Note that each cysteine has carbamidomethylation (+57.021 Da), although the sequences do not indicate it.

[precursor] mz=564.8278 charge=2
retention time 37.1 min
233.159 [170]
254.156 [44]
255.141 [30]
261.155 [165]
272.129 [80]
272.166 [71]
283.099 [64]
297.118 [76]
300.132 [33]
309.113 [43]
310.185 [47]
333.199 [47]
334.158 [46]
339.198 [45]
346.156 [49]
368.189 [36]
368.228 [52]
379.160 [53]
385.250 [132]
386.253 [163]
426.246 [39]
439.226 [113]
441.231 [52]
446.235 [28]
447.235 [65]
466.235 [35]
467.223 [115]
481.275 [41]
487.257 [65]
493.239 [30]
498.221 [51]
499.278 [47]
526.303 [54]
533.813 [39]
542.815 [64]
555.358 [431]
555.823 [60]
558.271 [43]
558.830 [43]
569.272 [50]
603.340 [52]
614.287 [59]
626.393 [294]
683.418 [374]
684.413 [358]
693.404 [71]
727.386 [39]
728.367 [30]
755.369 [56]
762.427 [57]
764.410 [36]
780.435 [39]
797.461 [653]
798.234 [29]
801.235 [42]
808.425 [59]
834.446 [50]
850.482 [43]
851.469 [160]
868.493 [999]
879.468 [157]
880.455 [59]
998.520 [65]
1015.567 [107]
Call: LFANGAGLIPR (confidence 99%)
Calculated monoisotopic mass: 1127.6451 Da
Precursor error: -3.6 ppm
Matched intensity: 58%
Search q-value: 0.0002
Protein's organism: Mycobacterium phage
Precursor neutral mass: 1127.641 Da
Labelled peaks:
a2 233.16
y2-NH3 255.14
b2 261.16
y2 272.17
y3-NH3 368.23
y3 385.25
y9-NH3^2 426.25
b4 446.24
y5 555.36
precursor-H2O^2 555.82
b7-NH3 614.29
y6 626.39
y7 683.42
b8-NH3 727.39
y8-NH3 780.44
y8 797.46
y9-NH3 851.47
y9 868.49
y10-NH3 998.52
y10 1015.57

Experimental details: Source organism: Mycobacterium phage Bxb1. Pelleted phage particles lysed in 5% SDS/TEAB, S-trap trypsin digestion, desalting; nanoElute 2 with Aurora C18 column, 60 min gradient, timsTOF Pro 2 DDA-PASEF. The sample: material: purified phage particles; extract: SDS lysate, S-trap tryptic digest. The protein sample was treated with trypsin for digestion. Acquired on timsTOF Pro 2.